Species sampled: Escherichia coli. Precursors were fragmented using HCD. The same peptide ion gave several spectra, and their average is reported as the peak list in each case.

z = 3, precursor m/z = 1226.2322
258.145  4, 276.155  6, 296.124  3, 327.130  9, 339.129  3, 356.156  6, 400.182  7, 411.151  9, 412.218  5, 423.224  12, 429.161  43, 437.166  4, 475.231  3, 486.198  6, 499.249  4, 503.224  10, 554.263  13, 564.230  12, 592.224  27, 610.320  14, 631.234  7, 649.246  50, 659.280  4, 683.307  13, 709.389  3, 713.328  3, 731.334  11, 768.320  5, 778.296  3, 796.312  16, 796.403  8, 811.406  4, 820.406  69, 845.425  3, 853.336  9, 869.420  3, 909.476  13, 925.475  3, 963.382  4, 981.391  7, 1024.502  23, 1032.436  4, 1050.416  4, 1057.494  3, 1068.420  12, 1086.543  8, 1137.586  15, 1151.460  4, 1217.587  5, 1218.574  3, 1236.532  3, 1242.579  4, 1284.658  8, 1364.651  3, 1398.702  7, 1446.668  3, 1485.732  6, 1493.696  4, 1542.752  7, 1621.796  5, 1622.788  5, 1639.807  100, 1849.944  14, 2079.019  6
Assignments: 276.155 is y2 +EK, 423.224 is y3 +F, 554.263 is y4 +M, 683.307 is y5 +E, 909.476 is y7 +IL, 1024.502 is y8 +D, 1137.586 is y9 +I, 1284.658 is y10 +F, 1398.702 is y11 +N, 1485.732 is y12 +S, 1542.752 is y13 +G, 1639.807 is y14 +P, 820.406 is y14++, 1849.944 is y16 +PI, 925.475 is y16++, 2079.019 is y19 +GGD, 429.161 is b4, 592.224 is b5 +Y, 649.246 is b6 +G, 796.312 is b7 +F, 853.336 is b8 +G, 981.391 is b9 +Q, 1068.420 is b10 +S, 258.145 is y2-H2O, 1621.796 is y14-H2O, 1622.788 is y14-NH3, 811.406 is y14-H2O++, 296.124 is b3-H2O, 411.151 is b4-H2O, 631.234 is b6-H2O, 963.382 is b9-H2O, 1050.416 is b10-H2O, 1151.460 is b11-H2O, 564.230 is a5, 768.320 is a7, 327.130 is internal GGDP, 356.156 is internal PGSN, 437.166 is internal TDYG, 503.224 is internal PGSNF
First choice: Q[-17.0265]TTDYGFGQSTC[+57.0215]VGIGGDPIPGSNFIDILEMFEK [0.99]
PTMs: cyclisation to pyroglutamate on Q1 and carbamidomethylation on C12
Chemical formula: C163H242N38O55S2
Calculated mass: 3675.6749 Da
Matched intensity: 83%
From protein: Succinate--CoA ligase [ADP-forming] subunit alpha (sucD, P0AGE9)
Residues the ladder does not order: Q1-D4, T11-I15, G16-D18, P19-I20, E33-K34